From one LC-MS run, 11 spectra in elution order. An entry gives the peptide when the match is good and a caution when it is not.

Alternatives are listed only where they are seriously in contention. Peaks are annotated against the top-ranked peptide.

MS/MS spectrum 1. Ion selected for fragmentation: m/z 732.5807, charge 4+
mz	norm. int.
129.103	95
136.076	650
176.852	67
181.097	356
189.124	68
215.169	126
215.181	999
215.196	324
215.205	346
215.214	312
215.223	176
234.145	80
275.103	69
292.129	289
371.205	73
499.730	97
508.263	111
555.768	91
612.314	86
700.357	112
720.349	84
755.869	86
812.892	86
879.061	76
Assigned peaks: Y immonium (136.076), b2 (292.129), y4 (508.263), y1-18 (129.103), b9^2 (555.768), b14^2 (812.892), b13^2 (755.869), b10^2 (612.314), b12^2 (720.349), y2 (234.145), y23^3 (879.061), y3 (371.205), b2-17 (275.103)
Peptide: YQSSHHKEIIDTANTTEM[Oxidation]NSDHHSK as its M+1 isotope (prob. 0.85)
Matched intensity: 39%; Protein match: Claspin (CLSPN, Q9HAW4); Species: Homo sapiens; Order not shown by the fragments: Y1-Q2, S3-I9, D11-T12, T15-D21, S24-K25

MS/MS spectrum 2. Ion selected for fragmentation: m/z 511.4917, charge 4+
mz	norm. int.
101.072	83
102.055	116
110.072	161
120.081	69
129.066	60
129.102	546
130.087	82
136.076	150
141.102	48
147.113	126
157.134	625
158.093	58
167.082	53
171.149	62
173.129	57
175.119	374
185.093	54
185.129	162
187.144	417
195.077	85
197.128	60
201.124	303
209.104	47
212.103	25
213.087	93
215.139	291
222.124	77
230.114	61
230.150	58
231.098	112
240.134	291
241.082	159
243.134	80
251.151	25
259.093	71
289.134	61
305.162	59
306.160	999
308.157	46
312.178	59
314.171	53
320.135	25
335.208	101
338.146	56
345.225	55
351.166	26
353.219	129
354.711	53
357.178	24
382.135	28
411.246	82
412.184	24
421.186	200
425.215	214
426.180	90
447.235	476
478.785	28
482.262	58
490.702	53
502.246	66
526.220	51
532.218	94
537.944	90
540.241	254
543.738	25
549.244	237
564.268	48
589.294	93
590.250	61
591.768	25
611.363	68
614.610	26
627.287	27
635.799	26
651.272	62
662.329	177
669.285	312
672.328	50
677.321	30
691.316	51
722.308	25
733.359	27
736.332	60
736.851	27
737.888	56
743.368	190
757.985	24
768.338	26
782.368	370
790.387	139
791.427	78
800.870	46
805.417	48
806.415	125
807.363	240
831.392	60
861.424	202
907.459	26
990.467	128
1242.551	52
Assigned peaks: y2 (306.160), a2 (157.134), y1 (175.119), y4 (549.244), y7 (861.424), y3 (421.186), y5 (662.329), b2 (185.129), H immonium (110.072), y6 (790.387), y8 (990.467), E immonium (102.055), y4-17 (532.218), Q immonium (101.072), y2-17 (289.134), y1-17 (158.093), int HEA (338.146), b3 (314.171), y10 (1242.551), b12^2 (691.316), y9^2 (564.268), y13^2 (800.870), y11-17^2 (677.321), int N[Deamidated]HE (382.135), b11^2 (627.287), int HEA-18 (320.135), b10^2 (591.768), int IQD (357.178)
Peptide: ALEEETKN[Deamidated]HEAQIQDMR (prob. 0.98)
Error: +0.1 ppm; Matched intensity: 36%; Protein match: Myosin-10 (MYH10, P35580); Species: Homo sapiens; Order not shown by the fragments: A1-L2, E5-K7

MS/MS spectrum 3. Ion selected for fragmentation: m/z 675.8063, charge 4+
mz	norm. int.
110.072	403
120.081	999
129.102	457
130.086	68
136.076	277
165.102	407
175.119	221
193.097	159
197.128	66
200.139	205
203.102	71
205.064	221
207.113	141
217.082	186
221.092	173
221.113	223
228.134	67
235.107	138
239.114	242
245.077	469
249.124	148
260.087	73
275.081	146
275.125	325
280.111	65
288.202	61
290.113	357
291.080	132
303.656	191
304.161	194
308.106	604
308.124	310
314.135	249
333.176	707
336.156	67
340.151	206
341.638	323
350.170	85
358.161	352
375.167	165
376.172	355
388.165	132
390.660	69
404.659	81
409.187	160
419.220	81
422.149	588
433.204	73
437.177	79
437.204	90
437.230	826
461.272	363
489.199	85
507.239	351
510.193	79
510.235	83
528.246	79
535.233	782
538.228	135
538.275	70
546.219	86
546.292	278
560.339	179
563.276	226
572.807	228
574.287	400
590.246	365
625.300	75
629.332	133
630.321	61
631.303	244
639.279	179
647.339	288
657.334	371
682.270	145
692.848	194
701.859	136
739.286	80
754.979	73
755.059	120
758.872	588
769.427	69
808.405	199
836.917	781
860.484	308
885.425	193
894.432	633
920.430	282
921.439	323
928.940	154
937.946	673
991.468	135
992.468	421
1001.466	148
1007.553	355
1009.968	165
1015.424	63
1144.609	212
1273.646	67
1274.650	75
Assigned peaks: F immonium (120.081), b4 (535.233), y15^2 (836.917), y3 (333.176), y17^2 (937.946), y16^2 (894.432), b2 (308.106), y13^2 (758.872), b3 (422.149), y1-18 (129.102), H immonium (110.072), y4 (461.272), y9 (1007.553), a4 (507.239), y8 (860.484), y10^2 (572.807), int M[Oxidation]G (205.064), y10 (1144.609), int NI-28 (200.139), y14^2 (808.405), y12-17^2 (692.848), y16-18^2 (885.425), y5 (560.339), int NIM[Oxidation] (375.167), y19^2 (1009.968), y17-18^2 (928.940), y19-17^2 (1001.466), int C[Carbamidomethyl]N (275.081), b5 (682.270), int FS-28 (207.113), int FS (235.107), int C[Carbamidomethyl]NI (388.165), b6 (739.286), int DQEH (510.193), y11 M+1 (1274.650), int SN[Deamidated]G (260.087), y1-17 (130.086), y11 (1273.646), int NI (228.134), a2 (280.111)
Peptide: FC[Carbamidomethyl]NIM[Oxidation]GSSN[Deamidated]GVDQEHFSNVVKGEK (prob. 0.99)
Error: +0.2 ppm; Matched intensity: 50%; Protein match: Tropomodulin-3 (TMOD3, Q9NYL9); Species: Homo sapiens; Order not shown by the fragments: F1-C2, D12-Q13, S17-V19, G22-K24

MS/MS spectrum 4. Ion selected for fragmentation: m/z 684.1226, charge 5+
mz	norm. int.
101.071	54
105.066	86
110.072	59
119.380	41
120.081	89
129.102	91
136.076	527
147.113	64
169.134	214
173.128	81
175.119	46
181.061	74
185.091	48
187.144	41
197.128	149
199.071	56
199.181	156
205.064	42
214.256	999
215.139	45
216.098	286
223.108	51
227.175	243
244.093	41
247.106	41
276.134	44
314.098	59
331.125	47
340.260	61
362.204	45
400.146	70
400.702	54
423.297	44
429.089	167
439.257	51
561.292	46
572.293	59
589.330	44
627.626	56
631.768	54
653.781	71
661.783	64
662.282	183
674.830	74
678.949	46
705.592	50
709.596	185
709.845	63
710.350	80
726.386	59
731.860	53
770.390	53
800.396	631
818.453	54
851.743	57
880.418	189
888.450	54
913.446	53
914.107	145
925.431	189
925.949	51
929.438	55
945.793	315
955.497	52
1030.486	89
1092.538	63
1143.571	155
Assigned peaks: Y immonium (136.076), y27^3 (945.793), b2 (216.098), y25^3 (880.418), y1-18 (129.102), F immonium (120.081), y13-17^2 (674.830), b4-18 (400.146), y1 (147.113), b3-17 (314.098), y7 (726.386), H immonium (110.072), b2-17 (199.071), y18^3 (627.626), Q immonium (101.071), y14^2 (731.860), y26^3 (913.446), b3 (331.125), y4 (362.204), y6 (589.330)
Peptide: SQDSYPVSPRPFSSPSM[Oxidation]SPSHGMNIHNLASGK as its M+1 isotope (prob. 0.70) or SQDSYPVSPRPFSSPSMSPSHGM[Oxidation]NIHNLASGK as its M+1 isotope (prob. 0.15)
Protein match: Ran-binding protein 9 (RANBP9, Q96S59); Species: Homo sapiens

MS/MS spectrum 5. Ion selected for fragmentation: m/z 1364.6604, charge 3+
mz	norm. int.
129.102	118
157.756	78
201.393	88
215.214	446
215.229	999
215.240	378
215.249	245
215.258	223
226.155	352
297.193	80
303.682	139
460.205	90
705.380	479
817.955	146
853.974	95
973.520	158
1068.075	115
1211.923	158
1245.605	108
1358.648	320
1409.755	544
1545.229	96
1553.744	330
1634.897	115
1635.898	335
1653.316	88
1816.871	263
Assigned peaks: y12 (1409.755), y12^2 (705.380), y14 M+1 (1635.898), p-17^3 (1358.648), y8 (973.520), y14^2 (817.955), y1-18 (129.102), y14 (1634.897), y22-17^2 (1245.605), b4 (460.205), int APK (297.193)
Peptide: ETQTPVMAQPKEDEEEDDDVVAPKPPIEPEEEKTLK as its M+1 isotope (prob. 0.50) or ETQTPVMAQ[Deamidated]PKEDEEEDDDVVAPKPPIEPEEEKTLK (prob. 0.05)

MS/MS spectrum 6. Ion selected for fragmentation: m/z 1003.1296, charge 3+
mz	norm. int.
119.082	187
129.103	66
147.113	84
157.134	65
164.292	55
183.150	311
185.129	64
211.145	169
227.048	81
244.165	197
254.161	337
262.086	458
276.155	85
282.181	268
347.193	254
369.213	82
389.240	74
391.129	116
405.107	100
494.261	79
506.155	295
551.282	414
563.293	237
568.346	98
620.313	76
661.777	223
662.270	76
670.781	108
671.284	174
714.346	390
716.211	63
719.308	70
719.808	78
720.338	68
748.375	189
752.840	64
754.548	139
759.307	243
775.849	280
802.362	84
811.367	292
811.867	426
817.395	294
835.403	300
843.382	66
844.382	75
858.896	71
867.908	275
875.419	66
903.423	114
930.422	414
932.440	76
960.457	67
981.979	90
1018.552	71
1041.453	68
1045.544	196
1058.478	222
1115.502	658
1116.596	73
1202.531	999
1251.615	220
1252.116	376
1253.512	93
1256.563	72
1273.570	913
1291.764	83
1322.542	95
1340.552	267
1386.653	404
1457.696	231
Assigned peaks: y11 (1202.531), y12 (1273.570), y10 (1115.502), b2 (262.086), b15^2 M+1 (811.867), y8 (930.422), y5 (551.282), y13 (1386.653), y6 (714.346), y24^2 M+1 (1252.116), int PR (254.161), int PI-28 (183.150), b4 (506.155), b15^2 (811.367), b14^2 (775.849), b16^2 (867.908), int PIA (282.181), b12 (1340.552), y3 (347.193), b6 (759.307), int PRPPN[Deamidated] (563.293), y14 (1457.696), b12-18^2 (661.777), y9 (1058.478), y24^2 (1251.615), b12^2 M+1 (671.284), int PI (211.145), b3 (391.129), b17^2 (903.423), b12^2 (670.781), int C[Carbamidomethyl]ED (405.107), b12-18 (1322.542), b11 (1253.512), y2 (276.155), b15-18^2 (802.362), y1 (147.113), int SPIA (369.213), y4 (494.261), b13^2 M+1 (719.808), b12-17^2 (662.270), int PRPPN[Deamidated]G (620.313), b16-18^2 (858.896), b13^2 (719.308), y14-18^2 (720.338), y9-17 (1041.453), y7 (843.382), y1-18 (129.103), int IA-28 (157.134), int IA (185.129)
Peptide: TC[Carbamidomethyl]EDPRPPN[Deamidated]GQSPIALASGQSEYGFAEK (prob. 0.90)
Error: +0.1 ppm; Matched intensity: 82%; Protein match: Bridge-like lipid transfer protein family member 3A (BLTP3A, Q6BDS2); Species: Homo sapiens; Order not shown by the fragments: T1-C2, P5-R6, P7-Q11

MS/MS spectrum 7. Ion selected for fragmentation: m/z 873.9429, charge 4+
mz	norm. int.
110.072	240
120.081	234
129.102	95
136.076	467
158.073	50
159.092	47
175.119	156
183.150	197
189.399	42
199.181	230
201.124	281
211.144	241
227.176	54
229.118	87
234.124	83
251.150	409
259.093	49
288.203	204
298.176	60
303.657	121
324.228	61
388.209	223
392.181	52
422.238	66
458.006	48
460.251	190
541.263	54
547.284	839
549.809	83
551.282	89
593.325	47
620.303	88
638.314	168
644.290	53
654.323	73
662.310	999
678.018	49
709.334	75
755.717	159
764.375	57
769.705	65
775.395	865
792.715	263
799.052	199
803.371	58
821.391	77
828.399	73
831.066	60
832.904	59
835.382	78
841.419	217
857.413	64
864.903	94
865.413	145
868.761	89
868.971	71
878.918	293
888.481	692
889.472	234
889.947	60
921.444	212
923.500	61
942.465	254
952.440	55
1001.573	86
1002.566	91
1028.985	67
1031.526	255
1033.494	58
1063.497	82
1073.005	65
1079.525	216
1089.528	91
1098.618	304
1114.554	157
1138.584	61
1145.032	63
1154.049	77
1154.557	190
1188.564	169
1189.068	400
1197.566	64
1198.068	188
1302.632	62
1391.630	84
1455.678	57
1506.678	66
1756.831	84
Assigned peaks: y6 (662.310), y7 (775.395), y5 (547.284), y8 (888.481), b2 (251.150), b23-17^2 (1189.068), y10 (1098.618), b16^2 (878.918), int SL (201.124), int PL (211.144), H immonium (110.072), F immonium (120.081), int LL-28 (199.181), b3 (388.209), int PL-28 (183.150), y4 (460.251), b22^2 M+1 (1154.557), b23^2 M+1 (1198.068), b23-18^2 (1188.564), y1 (175.119), b21^2 (1089.528), int PPGGLE (551.282), b25^3 (868.761), b4-18^2 (229.118), y9 (1001.573), b16 (1756.831), y10^2 (549.809), b22^2 (1154.049), int PPGGL (422.238), b22^3 (769.705), b23^2 (1197.566), b25^2 (1302.632), int PLL (324.228), y18-18^2 (923.500), b24^3 (831.066), int SPL (298.176), int LL (227.176), int PGGLES (541.263), y6-18 (644.290), y11^2 (593.325)
Peptide: LHHSLSFSGFPSGHHQPPGGLESPLLLDSPTSR as its M+1 isotope (prob. 0.90)
Matched intensity: 62%; Protein match: mRNA decay activator protein ZFP36L2 (ZFP36L2, P47974); Species: Homo sapiens; Order not shown by the fragments: L1-H2, S4-Q16, P17-L21, P30-S32

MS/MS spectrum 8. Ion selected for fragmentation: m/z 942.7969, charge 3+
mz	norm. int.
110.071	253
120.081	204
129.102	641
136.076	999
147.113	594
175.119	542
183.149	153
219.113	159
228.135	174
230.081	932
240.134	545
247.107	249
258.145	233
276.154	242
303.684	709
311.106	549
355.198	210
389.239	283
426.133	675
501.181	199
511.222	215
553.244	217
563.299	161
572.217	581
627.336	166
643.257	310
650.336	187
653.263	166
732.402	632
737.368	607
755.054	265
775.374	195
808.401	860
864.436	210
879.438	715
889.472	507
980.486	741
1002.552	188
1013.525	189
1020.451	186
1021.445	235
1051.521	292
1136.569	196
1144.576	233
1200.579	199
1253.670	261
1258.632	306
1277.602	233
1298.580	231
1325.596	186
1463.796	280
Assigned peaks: Y immonium (136.076), b3 (426.133), y1-18 (129.102), y13^2 (732.402), y1 (147.113), b2 (311.106), y7 (889.472), y3 (389.239), y13 (1463.796), y11 (1253.670), H immonium (110.071), b2-64 (247.107), y2 (276.154), y2-18 (258.145), F immonium (120.081), y18^2 (1013.525), y8 (1002.552), int IGG (228.135), y11^2 (627.336), b5 (653.263)
Peptide: YM[Oxidation]DINFDFKGDPIGGHIHSYLLEK as its M+1 isotope (prob. 0.80) or YM[Oxidation]DIN[Deamidated]FDFKGDPIGGHIHSYLLEK (prob. 0.10)
Protein match: Unconventional myosin-Ig (MYO1G, B0I1T2); Species: Homo sapiens

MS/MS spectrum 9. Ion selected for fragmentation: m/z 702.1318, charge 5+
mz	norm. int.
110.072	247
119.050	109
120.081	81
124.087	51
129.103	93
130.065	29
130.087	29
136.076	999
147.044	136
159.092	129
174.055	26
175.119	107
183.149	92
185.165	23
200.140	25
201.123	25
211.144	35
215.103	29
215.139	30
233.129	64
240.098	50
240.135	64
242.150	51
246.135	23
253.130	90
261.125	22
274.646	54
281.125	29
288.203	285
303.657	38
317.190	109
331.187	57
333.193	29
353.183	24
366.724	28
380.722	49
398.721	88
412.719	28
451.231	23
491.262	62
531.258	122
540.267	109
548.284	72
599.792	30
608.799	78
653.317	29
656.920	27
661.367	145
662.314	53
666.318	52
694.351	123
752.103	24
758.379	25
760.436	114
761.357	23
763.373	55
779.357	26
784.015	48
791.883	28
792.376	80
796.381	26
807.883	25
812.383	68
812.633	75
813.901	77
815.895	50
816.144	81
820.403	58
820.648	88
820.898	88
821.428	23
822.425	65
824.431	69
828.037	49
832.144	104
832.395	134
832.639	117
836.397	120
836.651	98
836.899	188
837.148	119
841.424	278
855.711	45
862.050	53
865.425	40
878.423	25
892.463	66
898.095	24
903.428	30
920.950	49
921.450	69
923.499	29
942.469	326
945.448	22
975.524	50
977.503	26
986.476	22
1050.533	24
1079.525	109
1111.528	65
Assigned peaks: Y immonium (136.076), y1 (175.119), F immonium (120.081), y5 (491.262), y11^2 (666.318), y14^2 (815.895), y13^2 (758.379), b24^3 (898.095), y5^2 (246.135)
Peptide: KSLLFNC[Carbamidomethyl]DGFTVYDASGDLAFRVDC[Carbamidomethyl]YAGSTR as its M+1 isotope (prob. 0.30)

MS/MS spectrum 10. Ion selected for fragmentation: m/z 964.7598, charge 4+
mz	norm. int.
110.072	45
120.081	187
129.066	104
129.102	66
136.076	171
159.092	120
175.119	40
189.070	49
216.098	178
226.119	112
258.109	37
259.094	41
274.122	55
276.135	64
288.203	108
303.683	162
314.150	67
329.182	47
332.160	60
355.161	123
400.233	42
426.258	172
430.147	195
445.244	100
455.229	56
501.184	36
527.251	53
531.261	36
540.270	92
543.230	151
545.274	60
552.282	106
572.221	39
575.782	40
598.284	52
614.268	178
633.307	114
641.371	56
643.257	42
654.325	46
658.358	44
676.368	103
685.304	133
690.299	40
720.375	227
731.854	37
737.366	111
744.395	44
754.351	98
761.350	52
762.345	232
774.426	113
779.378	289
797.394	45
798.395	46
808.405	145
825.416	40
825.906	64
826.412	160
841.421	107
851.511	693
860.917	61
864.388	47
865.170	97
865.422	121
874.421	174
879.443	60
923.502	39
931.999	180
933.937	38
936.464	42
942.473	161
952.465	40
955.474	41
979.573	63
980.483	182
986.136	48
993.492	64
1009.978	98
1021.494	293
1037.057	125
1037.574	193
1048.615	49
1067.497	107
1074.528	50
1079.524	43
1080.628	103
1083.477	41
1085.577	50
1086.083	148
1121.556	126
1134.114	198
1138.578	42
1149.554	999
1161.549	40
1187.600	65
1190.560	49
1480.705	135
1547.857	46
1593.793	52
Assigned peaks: y7 (851.511), y20^2 (1134.114), F immonium (120.081), b2 (216.098), y7^2 (426.258), Y immonium (136.076), y19^2 M+1 (1086.083), y18^2 (1037.057), int PQE (355.161), y13^2 (774.426), int PPPPY (552.282), b6 (676.368), y9 (1080.628), int SFLP (445.244), y8 (979.573), int YPA (332.160), b5-18 (545.274), y5 (641.371), int PPPY (455.229), int PTEAQA (598.284), y19^2 (1085.577), b10 (1074.528), b3 (329.182), y13 (1547.857), int PYPAPQ (654.325), b6-18 (658.358), y3 (400.233), y1 (175.119)
Peptide: SQLSFLPTEAQAQVSPPPPYPAPQELTQPLLQQPR as its M+2 isotope (prob. 0.90)
Matched intensity: 30%; Protein match: CREB-regulated transcription coactivator 3 (CRTC3, Q6UUV7); Species: Homo sapiens; Order not shown by the fragments: S1-Q2, S4-L6, P7-A10, Q11-S15, P18-A22, P23-L26, P29-L30, L31-Q32, Q33-P34

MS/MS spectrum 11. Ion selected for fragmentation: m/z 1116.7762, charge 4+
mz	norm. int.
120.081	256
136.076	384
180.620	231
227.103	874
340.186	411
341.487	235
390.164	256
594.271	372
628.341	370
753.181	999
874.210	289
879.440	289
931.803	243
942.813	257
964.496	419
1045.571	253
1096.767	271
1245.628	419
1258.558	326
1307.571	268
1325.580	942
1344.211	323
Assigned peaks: b11 (1325.580), y11 (1245.628), int PEL (340.186), Y immonium (136.076), y4 (594.271), y22^2 (1258.558), b11-18 (1307.571), int YPE (390.164)
Peptide: VVSC[Carbamidomethyl]LDWSSQYPELLVASYNNNEDAPHEPDGVALVWNM[Oxidation]K as its M+1 isotope (prob. 0.55)

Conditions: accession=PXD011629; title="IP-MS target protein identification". Sample details: material: SDS-PAGE gel band of immunoprecipitate; treatment: immunoprecipitation with monoclonal antibody; extract: antibody pull-down, in-gel digest. enzyme=trypsin. Fragmented using HCD.